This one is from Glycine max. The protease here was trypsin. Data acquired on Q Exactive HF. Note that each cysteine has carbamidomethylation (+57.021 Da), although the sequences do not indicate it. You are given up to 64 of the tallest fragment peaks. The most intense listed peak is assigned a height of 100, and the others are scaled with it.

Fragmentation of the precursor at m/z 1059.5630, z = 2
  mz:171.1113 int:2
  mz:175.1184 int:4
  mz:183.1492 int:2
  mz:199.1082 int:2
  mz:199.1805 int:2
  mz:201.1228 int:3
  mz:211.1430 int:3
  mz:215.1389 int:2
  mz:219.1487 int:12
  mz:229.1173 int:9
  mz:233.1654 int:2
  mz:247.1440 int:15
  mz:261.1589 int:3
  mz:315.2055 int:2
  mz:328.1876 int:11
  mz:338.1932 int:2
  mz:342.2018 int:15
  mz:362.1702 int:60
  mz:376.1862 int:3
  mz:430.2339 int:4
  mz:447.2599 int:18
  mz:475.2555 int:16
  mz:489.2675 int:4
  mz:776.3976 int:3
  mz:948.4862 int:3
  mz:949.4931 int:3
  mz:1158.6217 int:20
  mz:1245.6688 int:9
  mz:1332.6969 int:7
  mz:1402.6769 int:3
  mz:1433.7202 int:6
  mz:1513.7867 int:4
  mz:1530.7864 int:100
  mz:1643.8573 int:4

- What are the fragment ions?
  175.1184: y1 +R
776.3976: y6
948.4862: y8 +AT
1158.6217: y10 +PI
1245.6688: y11 +S
1332.6969: y12 +S
1433.7202: y13 +T
1530.7864: y14 +P
1643.8573: y15 +L
247.1440: b2 +FV
362.1702: b3 +D
475.2555: b4 +L
1513.7867: y14-NH3
219.1487: a2
447.2599: a4
171.1113: PT-CO internal
183.1492: LP-CO internal
199.1082: PT internal
201.1228: DL-CO internal
211.1430: LP internal
229.1173: DL internal
328.1876: VDL internal
342.2018: DLL internal
949.4931: y8 13C

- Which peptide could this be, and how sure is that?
  FVDLLPTSSPIATTTWNVR
Match probability: 0.99
Alternative assignments: none close